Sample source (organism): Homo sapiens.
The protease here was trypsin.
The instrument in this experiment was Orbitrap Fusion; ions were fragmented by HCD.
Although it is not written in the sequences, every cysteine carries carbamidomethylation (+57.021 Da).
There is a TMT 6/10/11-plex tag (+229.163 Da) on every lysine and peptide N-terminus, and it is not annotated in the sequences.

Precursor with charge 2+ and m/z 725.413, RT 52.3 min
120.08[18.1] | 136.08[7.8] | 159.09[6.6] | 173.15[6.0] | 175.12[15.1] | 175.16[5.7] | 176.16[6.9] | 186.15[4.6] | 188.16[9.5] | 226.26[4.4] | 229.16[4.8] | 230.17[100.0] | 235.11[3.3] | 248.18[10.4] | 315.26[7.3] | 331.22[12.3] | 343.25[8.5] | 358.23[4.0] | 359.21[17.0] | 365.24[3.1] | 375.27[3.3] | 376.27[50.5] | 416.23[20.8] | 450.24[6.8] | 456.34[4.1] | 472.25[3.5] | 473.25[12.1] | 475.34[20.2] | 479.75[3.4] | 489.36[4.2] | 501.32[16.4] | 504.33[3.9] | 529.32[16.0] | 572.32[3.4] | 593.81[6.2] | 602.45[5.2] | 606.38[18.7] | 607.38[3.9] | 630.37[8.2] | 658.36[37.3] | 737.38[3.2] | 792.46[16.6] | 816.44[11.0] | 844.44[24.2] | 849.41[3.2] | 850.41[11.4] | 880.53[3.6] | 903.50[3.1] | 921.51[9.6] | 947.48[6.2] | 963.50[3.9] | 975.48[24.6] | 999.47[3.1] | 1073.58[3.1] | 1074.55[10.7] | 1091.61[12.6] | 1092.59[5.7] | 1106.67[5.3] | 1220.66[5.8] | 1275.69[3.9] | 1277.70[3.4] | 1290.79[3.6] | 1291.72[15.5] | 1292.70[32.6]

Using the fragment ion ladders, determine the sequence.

At charge 2+, a precursor m/z of 725.413 gives a neutral mass of 1448.811 Da.

y series, C-terminal end first, starting from the mass of water plus a proton (19.018):
y1 376.27: +357.25 = K(+229.16)
y2 475.34: +99.07 = V
y3 606.38: +131.04 = M
y4 792.46: +186.08 = W
y5 921.51: +129.05 = E
y7 1091.61: +170.10 = tentatively A + V, or G + L/I, order unknown
What remains between the final y ion and the whole peptide (MH+)? 358.21 = E with the terminal +229.16

b series, reading in from the N-terminus, initial value a proton (1.007):
b1 359.21: +358.20 = E with the terminal +229.16
b2 416.23: +57.02 = G
b3 529.32: +113.09 = L/I
b4 658.36: +129.04 = E
b5 844.44: +186.08 = W
b6 975.48: +131.04 = M
b7 1074.55: +99.07 = V
Gap between the last b ion and the whole peptide (MH+, less water): 357.26 = K(+229.16)

Matched to EGIEWMVK, 1448.810 Da calc. The mass differences alone cannot distinguish L from I.

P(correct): 99%
Marked peaks: 159.09 [W immonium], 230.17 [cleaved tag], 331.22 [a1], 359.21 [b1], 376.27 [y1], 416.23 [b2], 475.34 [y2], 501.32 [a3], 529.32 [b3], 606.38 [y3], 630.37 [a4], 658.36 [b4], 792.46 [y4], 816.44 [a5], 844.44 [b5], 903.50 [y5-H2O], 921.51 [y5], 947.48 [a6], 975.48 [b6], 1074.55 [b7], 1091.61 [y7]